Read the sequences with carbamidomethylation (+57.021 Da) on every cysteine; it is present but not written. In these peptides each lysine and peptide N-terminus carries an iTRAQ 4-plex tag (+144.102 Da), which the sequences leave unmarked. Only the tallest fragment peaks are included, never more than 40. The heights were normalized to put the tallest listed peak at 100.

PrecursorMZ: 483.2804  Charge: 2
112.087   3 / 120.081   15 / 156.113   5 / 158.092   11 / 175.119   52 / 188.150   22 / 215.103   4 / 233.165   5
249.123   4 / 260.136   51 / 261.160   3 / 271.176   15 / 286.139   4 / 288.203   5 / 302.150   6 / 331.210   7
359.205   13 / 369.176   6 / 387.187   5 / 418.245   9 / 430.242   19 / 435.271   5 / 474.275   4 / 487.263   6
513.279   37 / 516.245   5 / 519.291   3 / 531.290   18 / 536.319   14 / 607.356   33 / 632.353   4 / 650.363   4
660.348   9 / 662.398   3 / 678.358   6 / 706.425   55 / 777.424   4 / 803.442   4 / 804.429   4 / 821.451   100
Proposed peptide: DVATFLR (firm, 99%)
Formula: C41[13C]3H72N11[15N]O12; Explained intensity: 69%; Cleavages seen: 6 of 6; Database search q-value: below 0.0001; Residues whose order the peaks leave open: none
Annotated peaks:
706.43,y6
175.12,y1
260.14,b1
513.28,b4-H2O
607.36,y5
430.24,b3
531.29,b4
271.18,y2-NH3
120.08,F immonium
536.32,y4
359.21,b2
158.09,y1-NH3
418.25,y3-NH3
660.35,b5-H2O
331.21,a2
678.36,b5
435.27,y3
233.17,int FL-CO
288.20,y2
474.28,prec-H2O++
650.36,a5
249.12,int TF
261.16,int FL
519.29,y4-NH3
112.09,R-NH3 immonium

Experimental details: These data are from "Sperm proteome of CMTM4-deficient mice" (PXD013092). Material from Mus musculus was analysed. Experimental condition: material: sperm; itraq mix: Cmtm4 knockout and wild type. Digestion of the proteins employed trypsin. Instrument = Q Exactive.